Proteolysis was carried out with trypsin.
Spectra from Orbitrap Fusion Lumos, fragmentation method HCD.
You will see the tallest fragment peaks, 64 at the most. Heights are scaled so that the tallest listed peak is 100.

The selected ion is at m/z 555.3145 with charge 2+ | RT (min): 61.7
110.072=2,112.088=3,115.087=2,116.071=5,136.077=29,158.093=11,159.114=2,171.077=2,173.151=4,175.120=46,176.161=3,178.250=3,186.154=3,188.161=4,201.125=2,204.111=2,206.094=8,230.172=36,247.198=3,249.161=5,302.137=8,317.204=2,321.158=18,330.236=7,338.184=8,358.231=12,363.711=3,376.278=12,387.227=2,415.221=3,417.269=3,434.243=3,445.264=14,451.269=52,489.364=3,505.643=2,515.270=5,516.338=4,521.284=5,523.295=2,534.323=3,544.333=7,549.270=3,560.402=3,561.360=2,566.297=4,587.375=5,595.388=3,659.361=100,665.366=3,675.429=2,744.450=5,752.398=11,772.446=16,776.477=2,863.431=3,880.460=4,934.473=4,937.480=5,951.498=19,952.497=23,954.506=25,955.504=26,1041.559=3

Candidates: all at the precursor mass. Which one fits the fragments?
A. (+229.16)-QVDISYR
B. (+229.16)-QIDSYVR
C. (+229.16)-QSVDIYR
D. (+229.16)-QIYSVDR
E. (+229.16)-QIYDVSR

Answer: C

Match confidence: 99%
Matched peaks: y1 175.12, y2 338.18, y3 451.27, y4 566.30, y5 665.37, y6 752.40, b1 358.23, b2 445.26, b3 544.33, b4 659.36, b5 772.45, y1-NH3 158.09, y2-NH3 321.16, y3-NH3 434.24, y4-NH3 549.27, a1 330.24, a2 417.27, a3 516.34, a5 744.45, internal SVD 302.14, internal SVDI 415.22, immonium R-NH3 112.09, immonium Y 136.08, tag ion 230.17